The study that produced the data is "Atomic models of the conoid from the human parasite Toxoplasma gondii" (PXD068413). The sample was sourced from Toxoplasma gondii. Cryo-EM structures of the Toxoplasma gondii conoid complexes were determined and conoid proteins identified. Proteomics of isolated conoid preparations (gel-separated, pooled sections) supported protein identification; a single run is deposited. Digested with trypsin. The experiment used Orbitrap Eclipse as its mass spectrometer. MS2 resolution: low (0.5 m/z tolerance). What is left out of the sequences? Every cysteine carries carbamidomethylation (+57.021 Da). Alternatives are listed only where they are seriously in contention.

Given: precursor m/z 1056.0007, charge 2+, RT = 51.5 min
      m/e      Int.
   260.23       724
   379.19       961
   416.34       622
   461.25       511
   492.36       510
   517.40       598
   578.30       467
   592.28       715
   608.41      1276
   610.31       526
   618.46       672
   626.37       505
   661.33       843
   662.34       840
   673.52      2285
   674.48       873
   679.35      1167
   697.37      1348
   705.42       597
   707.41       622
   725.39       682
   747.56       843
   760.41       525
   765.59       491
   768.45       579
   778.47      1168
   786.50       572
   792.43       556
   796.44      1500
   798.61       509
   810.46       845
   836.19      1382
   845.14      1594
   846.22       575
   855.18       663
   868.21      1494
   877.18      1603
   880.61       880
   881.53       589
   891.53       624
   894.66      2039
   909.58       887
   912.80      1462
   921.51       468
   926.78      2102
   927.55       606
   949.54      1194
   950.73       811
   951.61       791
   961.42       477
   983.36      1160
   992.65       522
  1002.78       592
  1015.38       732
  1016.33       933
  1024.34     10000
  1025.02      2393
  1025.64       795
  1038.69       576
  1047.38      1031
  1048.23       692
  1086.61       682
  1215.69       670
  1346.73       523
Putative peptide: TREGNDLYHEMM[+15.9949]TTGVIK (prob. 90%); TREGNDLYHEM[+15.9949]MTTGVIK (prob. 10%)
Modified residues: oxidation on M12
Precursor mass error: +2.1 ppm
Matched intensity: 25%
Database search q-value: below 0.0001
Observed mass: 2109.987 Da
Order not shown by the fragments: T1-D6, T14-G15, I17-K18
Fragment ions (first sequence):
260.23,y_2
517.40,y_5
608.41,b_10++
618.46,y_6
673.52,b_6
674.48,b_6 isotope
747.56,y_7-H2O or b_12++
765.59,y_7
768.45,b_7-H2O
786.50,b_7
877.18,b_15++
921.51,a_8
949.54,b_8
950.73,b_8 isotope
1025.64,y_9
1047.38,prec-H2O++
1086.61,b_9
1215.69,b_10
1346.73,b_11